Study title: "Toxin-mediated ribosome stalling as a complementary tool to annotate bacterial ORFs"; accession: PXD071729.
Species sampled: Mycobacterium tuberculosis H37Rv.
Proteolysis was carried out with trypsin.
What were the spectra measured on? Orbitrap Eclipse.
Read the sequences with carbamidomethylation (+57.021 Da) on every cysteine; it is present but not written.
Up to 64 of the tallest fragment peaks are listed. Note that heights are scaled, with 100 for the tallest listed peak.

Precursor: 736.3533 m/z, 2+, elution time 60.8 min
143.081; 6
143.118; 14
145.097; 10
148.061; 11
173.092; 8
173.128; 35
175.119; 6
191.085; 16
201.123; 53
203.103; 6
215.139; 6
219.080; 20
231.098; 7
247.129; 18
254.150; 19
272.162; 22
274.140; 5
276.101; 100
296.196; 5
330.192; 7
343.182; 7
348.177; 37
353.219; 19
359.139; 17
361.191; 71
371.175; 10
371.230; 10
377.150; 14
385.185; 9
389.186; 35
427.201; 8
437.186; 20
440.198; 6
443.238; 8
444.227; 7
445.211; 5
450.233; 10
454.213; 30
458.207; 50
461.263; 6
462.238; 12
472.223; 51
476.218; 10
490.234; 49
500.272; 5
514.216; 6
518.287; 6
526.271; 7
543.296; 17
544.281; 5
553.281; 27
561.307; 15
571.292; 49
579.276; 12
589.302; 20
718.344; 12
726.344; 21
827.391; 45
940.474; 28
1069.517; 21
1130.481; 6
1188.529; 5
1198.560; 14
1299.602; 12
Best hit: TATEELTFESTSR
How sure: 0.99
Modifications: none
Theoretical neutral mass: 1470.6838 Da
Mass error: +5.6 ppm
Explained intensity: 16%
Species: Mycobacterium tuberculosis
Observed mass: 1470.692 Da
Assignments: a_2 = 145.097, b_2 = 173.092, y_1 = 175.119, b_3 = 274.140, y_4 = 450.233, b_5-H2O = 514.216, y_5 = 579.276, y_6 = 726.344, y_7 = 827.391, y_8 = 940.474, y_9 = 1069.517, y_10 = 1198.560, y_11 = 1299.602